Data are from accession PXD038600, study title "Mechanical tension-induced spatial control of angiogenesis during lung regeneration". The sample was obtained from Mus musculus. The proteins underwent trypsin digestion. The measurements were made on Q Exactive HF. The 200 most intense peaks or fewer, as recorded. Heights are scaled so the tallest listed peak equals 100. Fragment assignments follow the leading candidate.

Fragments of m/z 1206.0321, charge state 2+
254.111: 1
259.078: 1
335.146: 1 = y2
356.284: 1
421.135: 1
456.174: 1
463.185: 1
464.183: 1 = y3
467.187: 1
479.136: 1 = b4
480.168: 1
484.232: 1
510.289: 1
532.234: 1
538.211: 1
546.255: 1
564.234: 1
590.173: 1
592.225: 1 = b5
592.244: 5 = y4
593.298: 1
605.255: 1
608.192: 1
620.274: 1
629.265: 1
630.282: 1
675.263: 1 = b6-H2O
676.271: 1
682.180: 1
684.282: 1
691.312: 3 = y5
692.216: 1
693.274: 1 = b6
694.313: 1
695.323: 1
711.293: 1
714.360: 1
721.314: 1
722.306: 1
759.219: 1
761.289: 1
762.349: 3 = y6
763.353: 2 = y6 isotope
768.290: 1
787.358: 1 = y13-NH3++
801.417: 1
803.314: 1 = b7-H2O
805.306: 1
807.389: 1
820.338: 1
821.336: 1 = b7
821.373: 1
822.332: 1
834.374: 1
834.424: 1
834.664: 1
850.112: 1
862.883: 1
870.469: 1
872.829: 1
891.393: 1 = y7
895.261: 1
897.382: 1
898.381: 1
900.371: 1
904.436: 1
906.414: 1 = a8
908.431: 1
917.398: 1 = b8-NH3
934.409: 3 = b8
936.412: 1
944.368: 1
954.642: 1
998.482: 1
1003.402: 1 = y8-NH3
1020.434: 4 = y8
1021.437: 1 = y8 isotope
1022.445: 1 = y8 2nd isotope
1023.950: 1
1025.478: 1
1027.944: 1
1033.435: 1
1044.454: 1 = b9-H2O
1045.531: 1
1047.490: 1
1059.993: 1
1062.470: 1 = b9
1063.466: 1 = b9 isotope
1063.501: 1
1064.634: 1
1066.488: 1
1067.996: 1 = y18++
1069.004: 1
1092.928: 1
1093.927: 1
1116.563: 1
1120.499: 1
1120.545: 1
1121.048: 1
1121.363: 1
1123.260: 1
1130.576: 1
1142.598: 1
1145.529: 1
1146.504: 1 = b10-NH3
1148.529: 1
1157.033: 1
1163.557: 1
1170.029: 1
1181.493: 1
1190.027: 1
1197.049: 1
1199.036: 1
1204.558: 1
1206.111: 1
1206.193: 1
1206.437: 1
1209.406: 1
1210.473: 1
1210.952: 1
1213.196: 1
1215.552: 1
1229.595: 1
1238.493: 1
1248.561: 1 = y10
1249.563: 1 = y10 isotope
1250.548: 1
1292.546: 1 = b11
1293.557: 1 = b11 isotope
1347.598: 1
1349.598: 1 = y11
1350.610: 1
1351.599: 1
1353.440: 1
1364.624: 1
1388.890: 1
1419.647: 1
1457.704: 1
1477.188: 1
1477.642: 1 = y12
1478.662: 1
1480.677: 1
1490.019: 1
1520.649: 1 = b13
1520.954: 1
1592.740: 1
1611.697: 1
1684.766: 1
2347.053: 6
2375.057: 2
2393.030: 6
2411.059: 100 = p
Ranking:
1. M[Oxidation]ESDLTQLQTEVEEAVQEC[Carbamidomethyl]R (confidence 0.99)
PTMs: oxidation on M1 and carbamidomethylation on C19
Mass error: -5.5 ppm
Bonds covered: 16 of 19
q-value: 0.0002
Protein match: Myosin-6 (Myh6, Q02566)
Taxon: Mus musculus
Neutral mass: 2410.050 Da
Stretches of unproven order: M1-E2, S3-D4, C19-R20